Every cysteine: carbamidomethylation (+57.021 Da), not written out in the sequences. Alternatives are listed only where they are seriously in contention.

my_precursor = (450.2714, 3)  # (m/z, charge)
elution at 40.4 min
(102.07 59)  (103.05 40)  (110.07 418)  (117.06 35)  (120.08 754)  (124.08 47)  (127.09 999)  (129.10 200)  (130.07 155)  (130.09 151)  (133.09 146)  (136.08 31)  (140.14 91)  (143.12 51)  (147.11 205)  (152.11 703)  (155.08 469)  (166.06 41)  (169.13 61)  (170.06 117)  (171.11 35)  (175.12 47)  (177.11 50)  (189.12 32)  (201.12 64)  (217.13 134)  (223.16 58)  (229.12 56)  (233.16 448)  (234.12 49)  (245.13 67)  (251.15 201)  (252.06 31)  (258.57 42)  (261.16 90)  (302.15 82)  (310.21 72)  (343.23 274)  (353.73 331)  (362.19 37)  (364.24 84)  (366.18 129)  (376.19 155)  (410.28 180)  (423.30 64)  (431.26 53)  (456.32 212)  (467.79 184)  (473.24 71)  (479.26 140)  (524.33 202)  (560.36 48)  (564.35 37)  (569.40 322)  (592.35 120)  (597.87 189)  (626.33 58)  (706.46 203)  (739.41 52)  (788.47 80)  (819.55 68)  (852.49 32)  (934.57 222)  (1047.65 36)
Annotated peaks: y1 at 147.11; y2 at 343.23; y3 at 456.32; y4 at 569.40; y5 at 706.46; y5++ at 353.73; y6 at 819.55; y6++ at 410.28; y7 at 934.57; y7++ at 467.79; y8 at 1047.65; y8++ at 524.33; y9++ at 597.87; y10+++ at 431.26; b2 at 155.08; b3 at 302.15; y1-H2O at 129.10; y1-NH3 at 130.09; a2 at 127.09; internal ID-CO at 201.12; internal PF-CO at 217.13; internal LH-CO at 223.16; internal ID at 229.12; internal FI-CO at 233.16; internal PF at 245.13; internal LH at 251.15; internal FI at 261.16; internal LK(+68.03) at 310.21; internal LHL at 364.24; internal DLH at 366.18; internal FID at 376.19; internal LLK(+68.03) at 423.30; internal PFID at 473.24; internal IDLH at 479.26; internal HLLK(+68.03) at 560.36; imm(H) at 110.07; imm(F) at 120.08
Top hit: GPFIDLHLLK(+68.03)K
Posterior probability: 99%
Modifications: crotonylation on K10
Formula: C66H105N15O15
Calculated monoisotopic mass: 1347.7915 Da
Explained intensity: 77%
Bond coverage: 10 of 10
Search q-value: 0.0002
Protein's organism: Escherichia coli
Order not shown by the fragments: none

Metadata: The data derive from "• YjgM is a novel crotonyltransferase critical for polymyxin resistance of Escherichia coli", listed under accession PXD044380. The sample under study is from Escherichia coli. Sample conditions: material: whole-cell protein; genotype: wild type; extract: crotonyl-lysine peptide enrichment. Digest: trypsin. Instrument: Q Exactive (fragmentation by HCD).